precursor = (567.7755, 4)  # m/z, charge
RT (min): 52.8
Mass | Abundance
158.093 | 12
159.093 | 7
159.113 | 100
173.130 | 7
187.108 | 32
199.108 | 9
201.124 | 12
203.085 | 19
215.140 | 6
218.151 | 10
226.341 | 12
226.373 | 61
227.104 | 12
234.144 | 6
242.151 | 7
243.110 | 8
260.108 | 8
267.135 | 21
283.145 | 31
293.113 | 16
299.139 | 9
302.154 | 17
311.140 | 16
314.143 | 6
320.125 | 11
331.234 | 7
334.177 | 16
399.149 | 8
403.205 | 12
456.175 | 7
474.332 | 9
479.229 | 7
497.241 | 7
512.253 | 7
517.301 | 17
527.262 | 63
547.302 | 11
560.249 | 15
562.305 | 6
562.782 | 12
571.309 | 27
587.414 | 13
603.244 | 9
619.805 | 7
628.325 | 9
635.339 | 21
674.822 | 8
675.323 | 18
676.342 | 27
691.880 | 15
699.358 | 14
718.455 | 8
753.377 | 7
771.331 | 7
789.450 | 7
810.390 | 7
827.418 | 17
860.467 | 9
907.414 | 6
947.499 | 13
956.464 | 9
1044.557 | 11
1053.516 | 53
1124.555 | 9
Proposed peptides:
1. SVFYYEIQNAPEQAC(+57.02)HLAK - 99%
PTMs: carbamidomethylation on C15
Monoisotopic mass: 2267.0681 Da
Precursor error: +2.1 ppm
Explained intensity: 54%
Bond coverage: 12 of 18
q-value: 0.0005
Protein: 14-3-3 protein gamma (YWHAG, P61981)
Position in protein: 180-198
Observed mass: 2267.073 Da
Cleavage: one end was not made by the enzyme
Peaks accounted for: 159.11 a2+, 187.11 b2+, 199.11 internal PE-CO, 201.12 y2-NH3+, 218.15 y2+, 227.10 internal PE, 242.15 internal IQ, 243.11 internal QN, 283.15 internal FY-CO, 293.11 internal YE, 311.14 internal FY, 331.23 y3+, 334.18 b3+, 456.18 internal YYE, 479.23 b4-H2O+, 497.24 b4+, 527.26 y9++, 562.78 y10++, 603.24 internal FYYE, 619.81 y11++, 628.33 y5+, 674.82 y12-H2O++, 675.32 y12-NH3++, 699.36 y6+, 771.33 b6-H2O+, 810.39 y7-NH3+, 827.42 y7+, 956.46 y8+, 1053.52 y9+, 1124.56 y10+

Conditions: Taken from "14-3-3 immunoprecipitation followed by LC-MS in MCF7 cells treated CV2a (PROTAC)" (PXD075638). The sample was sourced from Homo sapiens. Recorded for this sample: strain: MCF7; material: cells; extract: pan-14-3-3 immunoprecipitation. The digesting enzyme was trypsin. The instrument in this experiment was Orbitrap Exploris 480; ions were fragmented by HCD.